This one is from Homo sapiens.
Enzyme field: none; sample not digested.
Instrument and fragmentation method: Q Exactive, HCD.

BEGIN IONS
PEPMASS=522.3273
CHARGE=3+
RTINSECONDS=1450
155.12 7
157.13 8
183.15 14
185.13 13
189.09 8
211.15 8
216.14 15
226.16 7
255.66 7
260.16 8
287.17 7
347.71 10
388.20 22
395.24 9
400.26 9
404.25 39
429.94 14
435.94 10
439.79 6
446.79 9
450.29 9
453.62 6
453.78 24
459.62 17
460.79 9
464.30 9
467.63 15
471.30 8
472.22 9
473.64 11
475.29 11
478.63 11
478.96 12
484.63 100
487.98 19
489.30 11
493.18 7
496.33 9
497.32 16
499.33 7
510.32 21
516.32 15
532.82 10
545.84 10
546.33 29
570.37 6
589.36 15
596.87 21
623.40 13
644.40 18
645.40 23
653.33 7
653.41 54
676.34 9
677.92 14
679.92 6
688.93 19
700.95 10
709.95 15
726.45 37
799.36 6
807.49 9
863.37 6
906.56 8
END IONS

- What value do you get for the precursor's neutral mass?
  The m/z less the proton mass (1.00728), all multiplied by 3, is 1563.960 Da.

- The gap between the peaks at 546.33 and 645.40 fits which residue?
  It works out to 99.07, which fits valine (V) (residue mass 99.07).

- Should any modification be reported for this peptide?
  No, none.

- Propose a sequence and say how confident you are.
  LPQRKPSLVASKLAG
Confidence in the match: 99%

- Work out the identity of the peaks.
  157.13: int LA-CO
183.15: a2
185.13: int LA
211.15: b2
216.14: int SK
226.16: int KP
260.16: y3
287.17: int ASK
395.24: b7-H2O(2+)
400.26: int ASKL
404.25: b7(2+)
460.79: b8(2+)
475.29: y5
484.63: y14(3+)
510.32: b9(2+)
516.32: p-H2O(3+)
545.84: b10(2+)
546.33: y6
589.36: b11(2+)
623.40: b5
644.40: b12-H2O(2+)
645.40: y7
653.41: b12(2+)
677.92: y13(2+)
700.95: b13-H2O(2+)
709.95: b13(2+)
726.45: y14(2+)
807.49: b7